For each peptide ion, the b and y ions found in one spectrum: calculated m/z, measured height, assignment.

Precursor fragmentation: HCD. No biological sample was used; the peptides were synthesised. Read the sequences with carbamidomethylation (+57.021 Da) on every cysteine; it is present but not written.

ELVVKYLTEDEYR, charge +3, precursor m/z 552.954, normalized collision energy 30
175.119 (I=187) = y1, 243.134 (I=259) = b2, 338.182 (I=410) = y2,
342.202 (I=32) = b3, 406.675 (I=31) = y6 2+, 423.260 (I=186) = b7 2+,
467.225 (I=433) = y3, 582.252 (I=999) = y4, 608.796 (I=624) = y9 2+,
658.330 (I=404) = y10 2+, 707.864 (I=351) = y11 2+, 711.294 (I=847) = y5,
812.342 (I=962) = y6, 925.426 (I=444) = y7, 1088.490 (I=707) = y8,
1216.584 (I=78) = y9

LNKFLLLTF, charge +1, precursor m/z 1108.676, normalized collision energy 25
356.229 (I=95) = b3, 503.298 (I=200) = b4, 616.382 (I=371) = b5,
729.466 (I=913) = b6, 842.550 (I=999) = b7, 943.598 (I=578) = b8

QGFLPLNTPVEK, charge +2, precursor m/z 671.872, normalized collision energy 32
147.113 (I=55) = y1, 186.087 (I=145) = b2, 276.155 (I=67) = y2,
333.156 (I=593) = b3, 344.187 (I=9) = y6 2+, 375.224 (I=15) = y3,
446.240 (I=40) = b4, 449.256 (I=223) = y8 2+, 472.277 (I=381) = y4,
505.798 (I=14) = y9 2+, 543.293 (I=5) = b5, 573.324 (I=88) = y5,
687.367 (I=149) = y6, 770.420 (I=8) = b7, 800.451 (I=88) = y7,
871.467 (I=5) = b8, 897.504 (I=999) = y8, 1010.588 (I=129) = y9,
1157.656 (I=44) = y10, 1196.631 (I=3) = b11, 1214.678 (I=25) = y11

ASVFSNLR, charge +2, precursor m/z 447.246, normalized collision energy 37
159.076 (I=104) = b2, 175.119 (I=241) = y1, 258.145 (I=17) = b3,
288.203 (I=39) = y2, 318.677 (I=15) = y5 2+, 402.246 (I=77) = y3,
489.278 (I=573) = y4, 636.346 (I=999) = y5, 735.415 (I=190) = y6,
822.447 (I=52) = y7

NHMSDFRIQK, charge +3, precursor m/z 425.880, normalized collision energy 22
147.113 (I=51) = y1, 252.109 (I=123) = b2, 346.216 (I=999) = y5 2+,
383.150 (I=28) = b3, 444.693 (I=24) = b7 2+, 447.246 (I=53) = y7 2+,
501.235 (I=28) = b8 2+, 512.766 (I=207) = y8 2+, 565.264 (I=83) = b9 2+,
581.295 (I=23) = y9 2+, 585.209 (I=342) = b5, 893.484 (I=7) = y7

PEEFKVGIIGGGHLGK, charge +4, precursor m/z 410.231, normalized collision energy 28
147.113 (I=57) = y1, 204.134 (I=144) = y2, 227.103 (I=205) = b2,
227.642 (I=70) = y4 2+, 256.153 (I=39) = y5 2+, 284.664 (I=65) = y6 2+,
313.174 (I=289) = y7 2+, 316.158 (I=29) = b5 2+, 317.218 (I=165) = y3,
336.538 (I=31) = y11 3+, 356.145 (I=204) = b3, 365.692 (I=162) = b6 2+,
369.716 (I=336) = y8 2+, 426.259 (I=19) = y9 2+, 428.259 (I=40) = y13 3+,
441.235 (I=59) = b13 3+, 450.745 (I=142) = b8 2+, 454.277 (I=42) = y4,
454.769 (I=121) = y10 2+, 471.273 (I=35) = y14 3+, 497.937 (I=23) = b15 3+,
503.214 (I=138) = b4, 511.299 (I=36) = y5, 514.288 (I=18) = y15 3+,
564.308 (I=12) = b11 2+, 568.320 (I=164) = y6, 592.819 (I=24) = b12 2+,
625.342 (I=999) = y7, 631.309 (I=130) = b5, 641.885 (I=35) = y13 2+,
661.349 (I=42) = b13 2+, 706.406 (I=28) = y14 2+, 730.377 (I=17) = b6,
738.426 (I=273) = y8, 787.398 (I=31) = b7, 900.483 (I=21) = b8,
908.531 (I=26) = y10, 1007.600 (I=15) = y11